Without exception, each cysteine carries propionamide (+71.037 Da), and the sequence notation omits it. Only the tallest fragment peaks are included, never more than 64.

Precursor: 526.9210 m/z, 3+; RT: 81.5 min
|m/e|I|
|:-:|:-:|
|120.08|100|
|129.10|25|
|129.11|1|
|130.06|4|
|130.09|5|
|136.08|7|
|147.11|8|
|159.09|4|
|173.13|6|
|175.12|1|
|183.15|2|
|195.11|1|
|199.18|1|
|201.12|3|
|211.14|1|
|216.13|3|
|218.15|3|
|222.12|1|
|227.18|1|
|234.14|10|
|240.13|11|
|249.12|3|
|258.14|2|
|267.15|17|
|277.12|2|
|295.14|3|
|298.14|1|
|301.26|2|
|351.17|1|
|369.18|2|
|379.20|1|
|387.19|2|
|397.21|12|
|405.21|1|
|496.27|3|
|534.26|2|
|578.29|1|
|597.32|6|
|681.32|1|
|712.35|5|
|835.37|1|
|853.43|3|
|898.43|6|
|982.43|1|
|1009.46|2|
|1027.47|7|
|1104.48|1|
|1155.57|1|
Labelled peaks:
y1+: 147.11
y2+: 234.14
y3+: 397.21
y4+: 496.27
y5+: 597.32
y6+: 712.35
y7+: 898.43
y8+: 1027.47
y9+: 1155.57
y9++: 578.29
b2+: 295.14
b5+: 681.32
b7+: 982.43
y1-H2O+: 129.10
y1-NH3+: 130.09
y2-H2O+: 216.13
y3-H2O+: 379.20
y8-H2O+: 1009.46
a2+: 267.15
TV-CO internal: 173.13
TV internal: 201.12
EK-H2O internal: 240.13
FE-CO internal: 249.12
EK internal: 258.14
FE internal: 277.12
EKE-H2O internal: 369.18
EKE internal: 387.19
FEK internal: 405.21
FEKE internal: 534.26
imm(F): 120.08
imm(Y): 136.08
imm(W): 159.09
Candidate sequences: {"FFEKEWDTVYSK": "high"}
Modified residues: none
Chemical formula: C76H103N15O22
Calculated monoisotopic mass: 1577.7402 Da
Precursor error: +0.6 ppm
Explained intensity: 91%
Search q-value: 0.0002
Observed mass: 1577.741 Da
Residues whose order the peaks leave open: none

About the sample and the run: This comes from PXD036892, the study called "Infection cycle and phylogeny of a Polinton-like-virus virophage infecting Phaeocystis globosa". Conditions of this sample: method: Q Exactive HF. The protease here was trypsin. For these spectra the fragmentation method was HCD.